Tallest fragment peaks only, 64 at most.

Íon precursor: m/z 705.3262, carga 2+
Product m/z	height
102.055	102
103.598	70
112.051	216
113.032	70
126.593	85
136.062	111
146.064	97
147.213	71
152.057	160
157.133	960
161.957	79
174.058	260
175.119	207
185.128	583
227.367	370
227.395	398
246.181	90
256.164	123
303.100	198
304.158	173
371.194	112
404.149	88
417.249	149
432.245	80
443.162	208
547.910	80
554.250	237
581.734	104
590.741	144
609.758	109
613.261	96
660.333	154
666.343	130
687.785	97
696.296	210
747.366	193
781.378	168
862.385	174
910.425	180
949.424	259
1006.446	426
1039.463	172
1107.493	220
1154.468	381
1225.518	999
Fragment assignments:
mz,ion
246.181,y2 +VK
432.245,y4 +GE
666.343,y6 +YA
781.378,y7 +D
910.425,y8 +E
1039.463,y9 +E
1154.468,y10 +D
1225.518,y11 +A
613.261,y11^2+
185.128,b2 +AI
256.164,b3 +A
371.194,b4 +D
157.133,a2
102.055,imm(E)
Proposed sequence: AIADEEDYAGEVK
Conf.: confident, 99%
Chemical formula: C60H92N14O25 | Calculated mass: 1408.6358 Da | Mass error: +1.4 ppm | Matched intensity: 44% | Backbone bonds with an ion: 8 of 12 | Protein: Protein disulfide-isomerase A4 (PDIA4, P13667) | Protein positions: 451-463 | Taxon: Homo sapiens

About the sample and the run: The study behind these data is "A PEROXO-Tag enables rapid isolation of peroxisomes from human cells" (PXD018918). Source organism: Homo sapiens. The sample: strain: HEK293T; material: whole-cell lysate; extract: none (whole-cell digest); pool: Control-PEROXO and HA-PEROXO cells combined, high pH fractionated. Protein cleavage by trypsin. Mass spectrometer: Q Exactive HF-X.